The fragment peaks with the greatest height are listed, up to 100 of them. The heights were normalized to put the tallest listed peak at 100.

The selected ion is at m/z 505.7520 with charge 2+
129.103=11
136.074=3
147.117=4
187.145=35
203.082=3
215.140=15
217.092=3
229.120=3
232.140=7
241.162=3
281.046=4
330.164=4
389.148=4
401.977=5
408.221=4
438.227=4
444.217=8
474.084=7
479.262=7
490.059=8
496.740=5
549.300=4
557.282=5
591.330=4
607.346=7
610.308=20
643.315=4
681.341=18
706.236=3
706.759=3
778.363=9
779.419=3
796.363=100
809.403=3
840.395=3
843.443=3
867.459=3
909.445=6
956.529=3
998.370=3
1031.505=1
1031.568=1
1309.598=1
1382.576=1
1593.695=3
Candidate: TLDAMAFNK
Confidence: 0.99
Chemical formula: C44H71N11O14S
Intensity explained: 68%
Bond coverage: 6 of 8
Protein: Beta-hexosaminidase subunit beta (HEXB, Q29548)
Location: 196-204
Species: Sus scrofa
Fragment assignments: [(796.363, "y7"), (187.145, "a2"), (610.308, "y5"), (681.341, "y6"), (215.140, "b2"), (129.103, "y1-H2O"), (778.363, "y7-H2O"), (479.262, "y4"), (909.445, "y8"), (496.740, "precursor-H2O++"), (330.164, "b3"), (389.148, "int. DAMA"), (408.221, "y3"), (229.120, "int. LD")]

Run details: Sample origin: Sus scrofa domesticus. The study compares the proteome of fresh and frozen-thawed boar spermatozoa taken from the cauda epididymis and from the ejaculate of the same boars, which differ in how well they survive freezing. Four sperm sources (fresh and frozen-thawed, epididymal and ejaculated) were quantified by SWATH with three technical replicates each. Sample conditions: material: spermatozoa. Proteolysis: trypsin. Measurements were performed with TripleTOF 5600 as the instrument.